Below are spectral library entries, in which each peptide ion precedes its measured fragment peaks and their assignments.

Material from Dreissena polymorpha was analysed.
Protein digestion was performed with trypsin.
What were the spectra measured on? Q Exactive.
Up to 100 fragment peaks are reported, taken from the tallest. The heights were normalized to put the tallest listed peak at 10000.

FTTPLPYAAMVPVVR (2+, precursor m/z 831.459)
116.0710: 126
120.0811: 1687 [imm(F)]
124.0869: 593
127.0866: 1055
129.1025: 1881
130.0655: 165
130.0865: 250
136.0759: 1241 [imm(Y)]
142.1233: 127
143.1181: 1281
147.1128: 323
158.0923: 174 [y1-NH3+]
159.0913: 927
169.1337: 273 [int. VP-CO]
171.1128: 914 [int. TP-CO]
173.1293: 355
175.1194: 1627 [y1+]
176.1069: 173
181.0971: 137 [int. TP-H2O]
183.1494: 2131 [int. PL-CO]
185.0923: 368
187.0708: 135
187.1440: 1080
197.1287: 472 [int. VP]
199.1078: 450 [int. TP]
199.1793: 144
201.1235: 336
211.1440: 1126 [int. PL]
213.0062: 442
213.0864: 122
215.1388: 713
216.0983: 116
221.1277: 508 [a2+]
228.1336: 154
231.1134: 1647 [b2-H2O+]
233.1285: 1410 [int. PY-CO]
239.1027: 148
245.1301: 114
249.1236: 370 [b2+]
261.1237: 1003 [int. PY]
261.1534: 129
266.1874: 155
275.1254: 117
276.1668: 434
284.1960: 135
285.1924: 170
286.1543: 162
288.1346: 146
288.2023: 583
290.1505: 184
294.1810: 857 [int. TPL-H2O]
312.1914: 405 [int. TPL]
332.1604: 1985 [b3-H2O+]
400.2217: 171
403.1985: 1160 [int. PYAA]
429.2139: 118 [b4-H2O+]
441.2521: 145
453.2815: 466 [y4-NH3+]
458.2398: 117
470.3107: 1797 [y4+]
496.2914: 157
524.2853: 116
534.2386: 621 [int. PYAAM]
542.2941: 323 [b5-H2O+]
551.8090: 1326 [y10++]
569.3832: 611 [y5+]
633.3045: 464 [int. PYAAMV]
689.3677: 146
694.3502: 126
700.4197: 887 [y6+]
712.3590: 124
767.4121: 461
771.4555: 2192 [y7+]
841.4125: 147
842.4979: 2690 [y8+]
844.4407: 131
845.4186: 127
875.4491: 287
893.4467: 127
923.4842: 161
942.4678: 486
943.4709: 527
974.5064: 156
978.5193: 143
1005.5540: 1129 [y9+]
1045.5204: 158
1075.4985: 117
1079.5270: 389
1080.5294: 612
1085.5638: 288
1102.6084: 10000 [y10+]
1215.7019: 579 [y11+]
1216.6520: 493
1217.5914: 156
1218.5797: 334
1312.7451: 2808 [y12+]
1404.6807: 134
1406.6877: 126
1413.7754: 423
1517.7391: 144
Match confidence: almost certain

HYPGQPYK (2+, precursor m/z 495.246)
70.0658: 2491 [imm(P)]
83.0608: 159
84.0449: 513 [imm(Q-NH3)]
84.0814: 827 [imm(K-NH3)]
86.0969: 174
101.0713: 558 [imm(Q)]
110.0628: 283
110.0715: 8750 [imm(H)]
129.0651: 147
129.1020: 1390 [y1-H2O+]
130.0859: 766 [y1-NH3+]
136.0754: 974 [imm(Y)]
138.0656: 1130
147.1127: 1948 [y1+]
172.1083: 178
214.5219: 330
214.5442: 222
228.1128: 1556
233.1282: 1946 [int. YP-CO]
255.1436: 439
256.1070: 742
261.1237: 1153 [int. YP]
273.1343: 10000 [a2+]
283.1397: 2559 [int. PGQ]
284.1026: 200
301.1292: 6875 [b2+]
310.1750: 1267 [y2+]
335.1718: 199
380.1906: 535 [int. PGQP]
389.2194: 563 [y3-H2O+]
407.2283: 5664 [y3+]
446.2049: 244 [int. YPGQ]
455.2029: 220 [b4+]
472.2307: 439
498.2338: 270
515.2595: 192
517.2783: 258 [y4-H2O+]
518.2591: 667 [y4-NH3+]
543.2577: 268 [int. PGQPY]
583.2628: 1694 [b5+]
592.3113: 215 [y5+]
672.3359: 239 [y6-NH3+]
689.3613: 4973 [y6+]
852.4219: 717 [y7+]
853.4374: 166
Match confidence: almost certain